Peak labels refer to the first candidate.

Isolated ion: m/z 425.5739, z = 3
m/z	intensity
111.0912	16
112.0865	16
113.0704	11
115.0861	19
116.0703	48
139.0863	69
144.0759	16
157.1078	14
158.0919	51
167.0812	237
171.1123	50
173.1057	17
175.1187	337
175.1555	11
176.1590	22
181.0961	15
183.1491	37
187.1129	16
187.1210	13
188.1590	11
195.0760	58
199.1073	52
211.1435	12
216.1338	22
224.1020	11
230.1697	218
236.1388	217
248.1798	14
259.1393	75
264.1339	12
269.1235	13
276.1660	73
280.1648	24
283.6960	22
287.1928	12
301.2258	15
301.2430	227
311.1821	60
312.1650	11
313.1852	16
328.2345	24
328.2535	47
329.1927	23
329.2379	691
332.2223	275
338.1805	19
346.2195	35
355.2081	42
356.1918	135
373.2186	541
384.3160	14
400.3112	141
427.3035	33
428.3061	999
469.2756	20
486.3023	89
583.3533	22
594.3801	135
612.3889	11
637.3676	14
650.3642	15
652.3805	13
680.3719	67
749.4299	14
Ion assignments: 112.09 imm. R-NH3; 157.11 y1-H2O; 158.09 y1-NH3; 171.11 int PT-CO; 175.12 y1; 181.10 int PT-H2O; 183.15 int PL-CO; 187.11 y3²⁺; 199.11 int PT; 211.14 int PL; 230.17 tag ion; 259.14 y2-NH3; 276.17 y2; 301.24 a1; 329.24 b1; 355.21 y3-H2O; 356.19 y3-NH3; 373.22 y3; 400.31 a2; 428.31 b2; 469.28 y4-NH3; 486.30 y4; 583.35 y5; 594.38 b4-H3PO4; 652.38 y6-H3PO4; 749.43 y7-H3PO4
Call: [+229.1629]-VVPS[+79.9663]PLPTR
Confidence: confident
Modified residues: a TMT 6/10/11-plex tag on the N-terminus and phosphorylation on S4; Molecular formula: C52[13C]4H97N13[15N]O17P; Monoisotopic mass: 1273.6998 Da; Matched intensity: 72%; Bonds covered: 7 of 8; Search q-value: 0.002; Protein match: Calcium-regulated heat-stable protein 1 (CARHSP1, Q9Y2V2); Protein's organism: Homo sapiens; Residues whose order the peaks leave open: P3-S4

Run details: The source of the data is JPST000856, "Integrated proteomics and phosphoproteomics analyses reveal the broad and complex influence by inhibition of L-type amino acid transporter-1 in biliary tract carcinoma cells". The sample comes from Homo sapiens. Sample conditions: strain: KKU-100; material: biliary tract cancer cells; extract: IMAC phosphopeptide enrichment. Cleavage enzyme: trypsin. Measurements were performed with Q Exactive as the instrument.